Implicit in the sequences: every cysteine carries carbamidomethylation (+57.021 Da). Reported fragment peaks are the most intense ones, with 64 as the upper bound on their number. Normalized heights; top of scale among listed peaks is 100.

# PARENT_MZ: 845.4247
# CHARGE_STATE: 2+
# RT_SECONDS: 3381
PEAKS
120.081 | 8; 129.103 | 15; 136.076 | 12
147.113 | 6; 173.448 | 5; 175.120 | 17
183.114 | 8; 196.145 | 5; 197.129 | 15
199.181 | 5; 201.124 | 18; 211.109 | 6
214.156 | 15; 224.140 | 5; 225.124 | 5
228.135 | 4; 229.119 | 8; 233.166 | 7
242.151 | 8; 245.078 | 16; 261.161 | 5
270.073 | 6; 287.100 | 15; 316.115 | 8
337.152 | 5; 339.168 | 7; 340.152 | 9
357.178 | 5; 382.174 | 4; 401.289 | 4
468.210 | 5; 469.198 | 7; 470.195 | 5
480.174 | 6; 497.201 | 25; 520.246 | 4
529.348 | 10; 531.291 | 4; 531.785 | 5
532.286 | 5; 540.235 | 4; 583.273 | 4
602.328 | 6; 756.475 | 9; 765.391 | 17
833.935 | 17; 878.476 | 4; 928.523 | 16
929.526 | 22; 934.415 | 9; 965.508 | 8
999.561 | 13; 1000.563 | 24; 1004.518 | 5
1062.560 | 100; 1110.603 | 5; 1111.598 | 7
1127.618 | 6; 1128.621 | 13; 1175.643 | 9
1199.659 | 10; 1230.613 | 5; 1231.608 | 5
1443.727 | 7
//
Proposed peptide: EVGNDLPSIYANIER - 0.99
Molecular formula: C73H116N20O26
Share of listed intensity explained: 43%
Precursor neutral mass: 1688.835 Da
Residues whose order the peaks leave open: E1-V2, G3-D5, N12-E14
Fragment ions: 136.08 is Y immonium; 175.12 is y1; 201.12 is a2; 211.11 is b2-H2O; 229.12 is b2; 287.10 is int(GND); 339.17 is int(NIE-H2O); 357.18 is int(NIE); 382.17 is b4-H2O; 497.20 is b5-H2O; 531.29 is y4; 531.79 is y9^2; 532.29 is y9^2 iso1; 602.33 is y5; 765.39 is y6; 878.48 is y7; 965.51 is y8; 1062.56 is y9; 1175.64 is y10; 1443.73 is y13-H2O

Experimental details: Conditions of this sample: organism: mouse cecal microbiota; treatment: 100% U-13C glucose labelling; medium: deoxygenated M9 medium with 0.3 g/L sodium thioglycolate; setting: anaerobic incubation. Protease: trypsin. Spectra from Orbitrap Fusion Lumos, fragmentation method HCD.